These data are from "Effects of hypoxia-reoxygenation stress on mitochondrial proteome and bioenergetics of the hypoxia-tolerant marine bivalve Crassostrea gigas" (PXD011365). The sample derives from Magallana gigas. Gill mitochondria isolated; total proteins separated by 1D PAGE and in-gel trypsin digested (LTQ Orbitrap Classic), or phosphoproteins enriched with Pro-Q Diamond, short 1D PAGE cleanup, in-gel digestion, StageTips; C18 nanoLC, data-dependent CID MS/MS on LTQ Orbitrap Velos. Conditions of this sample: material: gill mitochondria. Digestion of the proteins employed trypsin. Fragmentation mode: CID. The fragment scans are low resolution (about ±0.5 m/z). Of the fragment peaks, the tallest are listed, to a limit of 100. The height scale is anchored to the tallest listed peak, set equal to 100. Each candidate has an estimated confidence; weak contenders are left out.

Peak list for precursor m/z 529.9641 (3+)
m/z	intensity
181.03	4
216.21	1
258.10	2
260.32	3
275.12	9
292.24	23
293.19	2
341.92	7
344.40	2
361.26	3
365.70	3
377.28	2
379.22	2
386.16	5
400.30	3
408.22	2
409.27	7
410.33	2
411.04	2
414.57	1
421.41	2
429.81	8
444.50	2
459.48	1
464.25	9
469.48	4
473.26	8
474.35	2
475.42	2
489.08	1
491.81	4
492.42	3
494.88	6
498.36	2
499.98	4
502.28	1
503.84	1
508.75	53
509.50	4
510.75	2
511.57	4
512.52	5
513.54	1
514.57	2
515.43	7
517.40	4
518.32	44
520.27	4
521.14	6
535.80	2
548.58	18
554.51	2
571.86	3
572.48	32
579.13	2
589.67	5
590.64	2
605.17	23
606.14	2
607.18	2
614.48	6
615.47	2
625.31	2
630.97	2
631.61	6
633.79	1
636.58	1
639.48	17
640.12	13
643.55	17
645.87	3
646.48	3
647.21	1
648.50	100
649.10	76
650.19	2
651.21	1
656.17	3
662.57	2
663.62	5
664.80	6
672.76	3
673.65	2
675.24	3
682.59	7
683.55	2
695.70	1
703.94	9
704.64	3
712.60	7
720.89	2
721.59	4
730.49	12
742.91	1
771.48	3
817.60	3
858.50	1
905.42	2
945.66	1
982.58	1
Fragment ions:
y2 +LK 260.32
y5 +PGT 515.43
y6 +G 572.48
y7 +A 643.55
y8 +Q 771.48
y9^2+ +S 429.81
b5 631.61
b6 +V 730.49
b7 +S 817.60
b8^2+ +Q 473.26
b9^2+ +A 508.75
b14^2+ 721.59
b8-H2O^2+ 464.25
Possible sequences:
- RLVFDVSQAGPGTLK - 99%
Modifications: none | Formula: C71H118N20O21 | Calculated monoisotopic mass: 1586.8780 Da | Precursor mass error: -4.8 ppm | Bond coverage: 8 of 14 | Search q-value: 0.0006 | Observed mass: 1586.870 Da